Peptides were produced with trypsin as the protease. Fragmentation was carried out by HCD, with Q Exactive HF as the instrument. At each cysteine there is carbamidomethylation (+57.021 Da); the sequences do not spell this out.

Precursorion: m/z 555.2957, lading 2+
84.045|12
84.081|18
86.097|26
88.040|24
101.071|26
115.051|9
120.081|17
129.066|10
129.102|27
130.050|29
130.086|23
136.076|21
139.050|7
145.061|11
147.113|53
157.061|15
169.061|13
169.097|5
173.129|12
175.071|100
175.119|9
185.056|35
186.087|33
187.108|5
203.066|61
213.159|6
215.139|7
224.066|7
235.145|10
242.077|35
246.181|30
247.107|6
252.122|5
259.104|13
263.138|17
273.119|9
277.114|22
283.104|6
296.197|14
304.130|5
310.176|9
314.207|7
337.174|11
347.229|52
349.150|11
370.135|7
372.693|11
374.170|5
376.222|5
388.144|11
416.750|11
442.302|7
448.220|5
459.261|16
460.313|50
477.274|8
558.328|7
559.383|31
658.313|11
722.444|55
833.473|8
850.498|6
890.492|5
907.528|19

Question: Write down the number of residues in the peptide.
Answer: Its length is 10 residues.

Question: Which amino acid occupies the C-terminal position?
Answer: Lysine (K).

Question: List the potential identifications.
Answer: DSGQYVLTVK
P(correct): 0.99

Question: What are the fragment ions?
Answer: imm Q-NH3 (84.05) | imm K-NH3 (84.08) | imm L/I (86.10) | a1 (88.04) | imm Q (101.07) | y1-H2O (129.10) | y1-NH3 (130.09) | imm Y (136.08) | int. SG (145.06) | y1 (147.11) | a2 (175.07) | b2-H2O (185.06) | int. GQ (186.09) | b2 (203.07) | int. VL (213.16) | int. LT (215.14) | int. YV-CO (235.15) | b3-H2O (242.08) | y2 (246.18) | int. YV (263.14) | int. SGQ (273.12) | int. VLT-H2O (296.20) | int. VLT (314.21) | y3 (347.23) | int. GQY (349.15) | b4-H2O (370.14) | int. YVL (376.22) | b4 (388.14) | y7-H2O 2+ (416.75) | y4-H2O (442.30) | int. GQYV (448.22) | y4 (460.31) | int. YVLT (477.27) | y5 (559.38) | y6 (722.44) | y7-NH3 (833.47) | y7 (850.50) | y8-NH3 (890.49) | y8 (907.53)

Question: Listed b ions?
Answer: b2 and b4.